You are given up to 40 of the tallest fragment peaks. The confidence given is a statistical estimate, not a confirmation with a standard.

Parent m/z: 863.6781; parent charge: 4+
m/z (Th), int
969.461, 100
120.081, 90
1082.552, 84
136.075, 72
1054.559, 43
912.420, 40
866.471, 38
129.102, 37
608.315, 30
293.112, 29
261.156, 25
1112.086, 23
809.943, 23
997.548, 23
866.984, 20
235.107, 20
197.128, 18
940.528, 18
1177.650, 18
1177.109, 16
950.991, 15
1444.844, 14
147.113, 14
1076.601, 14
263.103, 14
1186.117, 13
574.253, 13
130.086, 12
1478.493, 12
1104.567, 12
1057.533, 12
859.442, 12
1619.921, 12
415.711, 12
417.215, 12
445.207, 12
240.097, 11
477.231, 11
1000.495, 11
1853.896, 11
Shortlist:
  (pyro)-QLPFRGDDGIFDDNFIEERKQGLEQFINK (confidence 0.90)
Modifications: cyclisation to pyroglutamate on the N-terminus | Error: -0.3 ppm | Source protein: Sorting nexin-3 (SNX3, O60493) | Taxon: Homo sapiens | Precursor neutral mass: 3450.683 Da
Labelled peaks: F immonium (120.081), y1-H2O (129.102), y1-NH3 (130.086), y1 (147.113), a2 (197.128), internal-FD-CO (235.107), y2 (261.156), internal-FD (263.103), b5-NH3 (608.315), y13++ (809.943), y14++ (866.471), b8 (912.420), b9 (969.461), y17++ (1054.559)

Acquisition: Species: Homo sapiens. The sample: clinical group: histologically normal; time: fetal; material: gut; extract: basic reversed-phase peptide fractionation; method: basic reversed-phase fractionation, LTQ Orbitrap Elite; fraction: 17. The enzyme used for digestion was trypsin. Fragmentation type: HCD.